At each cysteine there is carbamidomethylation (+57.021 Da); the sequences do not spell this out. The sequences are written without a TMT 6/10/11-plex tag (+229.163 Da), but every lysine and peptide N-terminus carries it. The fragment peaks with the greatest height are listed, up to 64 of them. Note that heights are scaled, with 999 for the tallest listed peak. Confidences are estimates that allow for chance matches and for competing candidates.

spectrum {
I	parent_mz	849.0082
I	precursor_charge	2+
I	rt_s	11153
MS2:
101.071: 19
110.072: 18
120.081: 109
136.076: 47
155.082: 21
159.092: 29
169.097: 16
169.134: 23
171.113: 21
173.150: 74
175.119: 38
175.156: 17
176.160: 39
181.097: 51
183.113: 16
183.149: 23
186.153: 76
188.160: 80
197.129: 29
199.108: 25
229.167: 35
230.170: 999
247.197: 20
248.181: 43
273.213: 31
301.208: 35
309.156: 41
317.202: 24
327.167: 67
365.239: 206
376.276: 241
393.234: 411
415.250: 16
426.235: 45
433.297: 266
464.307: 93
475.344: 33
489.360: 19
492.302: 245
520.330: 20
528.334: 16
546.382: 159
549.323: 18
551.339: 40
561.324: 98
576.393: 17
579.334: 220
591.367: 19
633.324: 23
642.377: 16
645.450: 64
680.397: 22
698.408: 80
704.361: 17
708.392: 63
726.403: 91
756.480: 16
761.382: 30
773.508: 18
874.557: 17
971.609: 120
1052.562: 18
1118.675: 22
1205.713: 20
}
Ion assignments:
376.28 → y1 +K
433.30 → y2 +G
546.38 → y3 +L
645.45 → y4 +V
773.51 → y5 +Q
874.56 → y6 +T
971.61 → y7 +P
1118.68 → y8 +F
1205.71 → y9 +S
393.23 → b1 +Y
492.30 → b2 +V
579.33 → b3 +S
726.40 → b4 +F
1052.56 → b7 +PTQ
756.48 → y5-NH3
561.32 → b3-H2O
708.39 → b4-H2O
365.24 → a1
464.31 → a2
551.34 → a3
698.41 → a4
171.11 → LG internal
181.10 → PT-H2O internal
199.11 → PT internal
309.16 → PTQ-H2O internal
327.17 → PTQ internal
426.24 → PTQV internal
101.07 → immonium Q
120.08 → immonium F
136.08 → immonium Y
230.17 → whole tag
Sequence: YVSFPTQVLGK
ID confidence: 99%
Modifications: only the fixed ones
Precursor error: +3.1 ppm
Explained intensity: 80%
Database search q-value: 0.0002
Precursor neutral mass: 1696.002 Da

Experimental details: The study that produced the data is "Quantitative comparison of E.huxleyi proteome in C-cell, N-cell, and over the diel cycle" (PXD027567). The sample is from Emiliania huxleyi. Proteins were digested with trypsin. Recorded with HCD fragmentation (instrument: Q Exactive HF).